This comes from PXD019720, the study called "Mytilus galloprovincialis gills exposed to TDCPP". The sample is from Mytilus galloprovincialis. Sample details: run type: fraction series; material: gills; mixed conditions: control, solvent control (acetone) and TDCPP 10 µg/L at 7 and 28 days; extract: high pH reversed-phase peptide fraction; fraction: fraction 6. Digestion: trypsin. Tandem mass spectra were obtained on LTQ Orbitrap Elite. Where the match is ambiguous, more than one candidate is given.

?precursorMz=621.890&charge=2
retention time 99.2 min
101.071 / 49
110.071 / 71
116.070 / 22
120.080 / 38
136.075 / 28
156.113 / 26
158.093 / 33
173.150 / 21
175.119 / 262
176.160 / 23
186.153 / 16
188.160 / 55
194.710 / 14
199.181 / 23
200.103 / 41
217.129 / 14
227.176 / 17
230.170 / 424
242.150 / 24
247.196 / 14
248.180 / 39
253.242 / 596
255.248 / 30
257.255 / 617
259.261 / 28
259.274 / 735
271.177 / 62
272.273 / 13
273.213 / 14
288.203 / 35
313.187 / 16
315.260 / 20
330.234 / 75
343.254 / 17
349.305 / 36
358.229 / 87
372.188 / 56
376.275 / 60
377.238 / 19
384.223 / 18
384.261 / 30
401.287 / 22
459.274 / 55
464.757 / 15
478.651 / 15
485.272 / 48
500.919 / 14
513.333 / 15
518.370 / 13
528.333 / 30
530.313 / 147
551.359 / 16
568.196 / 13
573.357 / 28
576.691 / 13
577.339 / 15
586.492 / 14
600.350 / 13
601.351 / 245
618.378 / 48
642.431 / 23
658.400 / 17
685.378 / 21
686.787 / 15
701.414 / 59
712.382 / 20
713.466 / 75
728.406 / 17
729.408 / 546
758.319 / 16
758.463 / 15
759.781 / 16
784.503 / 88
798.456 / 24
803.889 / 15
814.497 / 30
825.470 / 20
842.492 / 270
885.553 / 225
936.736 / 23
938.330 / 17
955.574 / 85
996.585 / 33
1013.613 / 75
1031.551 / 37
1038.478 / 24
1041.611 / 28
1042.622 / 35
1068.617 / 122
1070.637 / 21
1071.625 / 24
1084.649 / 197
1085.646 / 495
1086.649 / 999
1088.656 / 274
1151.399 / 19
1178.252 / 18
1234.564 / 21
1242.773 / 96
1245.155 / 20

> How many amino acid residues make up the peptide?
The peptide is 9 residues long.

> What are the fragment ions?
175.119: y1
288.203: y2
401.287: y3
642.431: y5
713.466: y6
784.503: y7
885.553: y8
358.229: b1
459.274: b2
530.313: b3
601.351: b4
729.408: b5
842.492: b6
955.574: b7
158.093: y1-NH3
271.177: y2-NH3
384.261: y3-NH3
712.382: b5-NH3
825.470: b6-NH3
330.234: a1
573.357: a4
701.414: a5
814.497: a6
1242.773: p
313.187: int(AQI)
372.188: int(TAAQ)
384.223: int(AAQI)
101.071: imm(Q)
230.170: cleaved tag

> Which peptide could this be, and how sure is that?
(tmt)-QTAAQIILR
Match confidence: 0.99

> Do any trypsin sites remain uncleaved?
No site was missed.

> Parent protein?
Histone H2A (MGAL_10B002524, A0A8B6DKU4), residues 322 to 330 (other genes whose proteins hold it: 1).

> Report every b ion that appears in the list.
b1, b2, b3, b4, b5, b6 and b7.

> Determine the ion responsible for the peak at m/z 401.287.
Assignment for m/z 401.287: y3, i.e. the last 3 residues (ILR), charge 1+.